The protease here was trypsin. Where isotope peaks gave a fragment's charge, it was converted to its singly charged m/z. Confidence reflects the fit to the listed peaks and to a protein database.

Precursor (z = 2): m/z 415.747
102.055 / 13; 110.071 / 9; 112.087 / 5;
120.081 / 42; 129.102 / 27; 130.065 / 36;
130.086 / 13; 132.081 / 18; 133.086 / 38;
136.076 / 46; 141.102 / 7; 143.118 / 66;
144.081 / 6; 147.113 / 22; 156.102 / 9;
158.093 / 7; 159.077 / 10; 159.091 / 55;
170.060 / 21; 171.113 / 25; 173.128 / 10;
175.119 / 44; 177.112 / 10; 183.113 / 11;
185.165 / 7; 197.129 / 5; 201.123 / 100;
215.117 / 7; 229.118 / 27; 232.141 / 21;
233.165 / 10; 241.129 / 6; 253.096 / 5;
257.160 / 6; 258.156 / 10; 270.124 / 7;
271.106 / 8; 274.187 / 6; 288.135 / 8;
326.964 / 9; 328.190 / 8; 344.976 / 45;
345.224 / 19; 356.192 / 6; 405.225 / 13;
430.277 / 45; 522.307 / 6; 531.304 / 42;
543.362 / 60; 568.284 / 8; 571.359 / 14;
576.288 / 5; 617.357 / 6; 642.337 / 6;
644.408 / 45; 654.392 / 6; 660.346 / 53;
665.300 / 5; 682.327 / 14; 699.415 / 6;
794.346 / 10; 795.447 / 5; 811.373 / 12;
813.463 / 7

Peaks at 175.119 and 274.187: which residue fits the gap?
The difference is 99.068, which corresponds to valine (V), residue mass 99.068.

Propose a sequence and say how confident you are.
1) WTIGVVR: secure

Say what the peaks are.
y1 +R at 175.12, y2 +V at 274.19, y4 +GV at 430.28, y5 +I at 543.36, y6 +T at 644.41, b2 +WT at 288.14, y1-NH3 at 158.09, y2-NH3 at 257.16, b2-H2O at 270.12, imm(R-NH3) at 112.09, imm(W) at 159.09

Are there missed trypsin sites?
Missed cleavages: none.

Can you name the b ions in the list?
b2.

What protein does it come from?
E3 ubiquitin-protein ligase TRIM69 (Trim69, Q80X56), residues 391 to 397.

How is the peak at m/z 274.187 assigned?
mz=274.187; ion=y2; description=the last 2 residues (VR), charge 1+